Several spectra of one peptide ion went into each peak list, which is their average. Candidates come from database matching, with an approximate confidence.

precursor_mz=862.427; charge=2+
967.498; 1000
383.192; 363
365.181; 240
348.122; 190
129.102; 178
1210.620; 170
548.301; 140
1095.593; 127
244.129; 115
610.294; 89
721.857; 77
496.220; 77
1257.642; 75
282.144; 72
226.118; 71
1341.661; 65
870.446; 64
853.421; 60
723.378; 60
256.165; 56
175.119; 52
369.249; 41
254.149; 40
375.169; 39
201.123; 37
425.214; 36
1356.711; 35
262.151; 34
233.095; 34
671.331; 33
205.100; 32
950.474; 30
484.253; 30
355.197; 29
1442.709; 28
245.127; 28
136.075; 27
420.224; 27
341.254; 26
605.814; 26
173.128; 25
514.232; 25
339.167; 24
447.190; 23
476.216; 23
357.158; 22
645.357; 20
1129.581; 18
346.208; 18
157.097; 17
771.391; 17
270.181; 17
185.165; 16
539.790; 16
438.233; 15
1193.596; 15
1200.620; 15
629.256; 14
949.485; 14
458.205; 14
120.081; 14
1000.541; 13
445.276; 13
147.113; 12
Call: Q[Gln->pyro-Glu]AVTMDKPFLNAYSR (0.99)
Modified residues: cyclisation to pyroglutamate on Q1
Formula: C77H118N20O23S
Bond coverage: 12 of 14
Protein: Malate synthase A (aceB, P08997)
Residues: 299-313
Protein's organism: Escherichia coli
Assigned peaks:
  967.50 y8
  383.19 b4
  365.18 b4-H2O
  348.12 internal-TMD
  1210.62 y10
  548.30 y9²⁺
  1095.59 y9
  244.13 internal-DK
  610.29 y5
  721.86 y12²⁺
  496.22 b5-H2O
  282.14 b3
  1341.66 y11
  870.45 y7
  853.42 parent-H2O²⁺
  723.38 y6
  175.12 y1
  254.15 a3
  375.17 internal-MDK
  201.12 internal-VT
  425.21 y3
  262.15 y2
  233.10 internal-TM
  671.33 y11²⁺
  205.10 internal-TM-CO
  950.47 y8-NH3
  484.25 y8²⁺
  355.20 a4
  1442.71 y12
  245.13 y2-NH3
  136.08 Imm-Y
  605.81 y10²⁺
  173.13 internal-VT-CO
  514.23 b5
  447.19 internal-VTMD
  476.22 internal-TMDK
  771.39 y13²⁺
  539.79 y9-NH3²⁺
  1193.60 y10-NH3
  629.26 b6
  949.49 y8-H2O
  120.08 Imm-F

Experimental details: The sample under study is from Escherichia coli. The fragmentation method was HCD.